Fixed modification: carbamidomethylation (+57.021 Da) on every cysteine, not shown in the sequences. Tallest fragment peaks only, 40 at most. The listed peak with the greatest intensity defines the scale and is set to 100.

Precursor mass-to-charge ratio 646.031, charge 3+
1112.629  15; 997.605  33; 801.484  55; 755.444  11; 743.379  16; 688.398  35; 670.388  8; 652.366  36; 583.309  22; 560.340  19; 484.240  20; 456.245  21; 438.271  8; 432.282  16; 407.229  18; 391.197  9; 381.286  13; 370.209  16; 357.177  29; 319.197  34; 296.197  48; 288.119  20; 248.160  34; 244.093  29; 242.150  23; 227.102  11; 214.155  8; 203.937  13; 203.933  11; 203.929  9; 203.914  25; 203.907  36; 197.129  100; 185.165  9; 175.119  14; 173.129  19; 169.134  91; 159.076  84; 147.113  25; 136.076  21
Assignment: SAEPVVLQDPVLQQIATK 99%
Mods: none
Elemental formula: C86H146N22O28
Calculated mass: 1935.0677 Da
Share of listed intensity explained: 54%
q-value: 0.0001
Observed mass: 1935.071 Da
Order taken from the database: S1-A2, P4-V5, L7-Q8, P10-V11
Peak identities:
1112.629  15 y10; 997.605  33 y9; 801.484  55 y7; 755.444  11 ?; 743.379  16 ?; 688.398  35 y6; 670.388  8 y6-H2O; 652.366  36 internal-PVVLQD; 583.309  22 b6; 560.340  19 y5; 484.240  20 b5; 456.245  21 a5; 438.271  8 internal-PVLQ; 432.282  16 y4; 407.229  18 ?; 391.197  9 ?; 381.286  13 ?; 370.209  16 internal-LQQ; 357.177  29 internal-LQD; 319.197  34 y3; 296.197  48 internal-PVV; 288.119  20 b3; 248.160  34 y2; 244.093  29 ?; 242.150  23 ?; 227.102  11 ?; 214.155  8 ?; 203.937  13 ?; 203.933  11 ?; 203.929  9 ?; 203.914  25 ?; 203.907  36 ?; 197.129  100 ?; 185.165  9 ?; 175.119  14 ?; 173.129  19 ?; 169.134  91 ?; 159.076  84 b2; 147.113  25 y1; 136.076  21 ?

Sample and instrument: The peptides come from proteins digested with trypsin. MS/MS acquired on Q Exactive.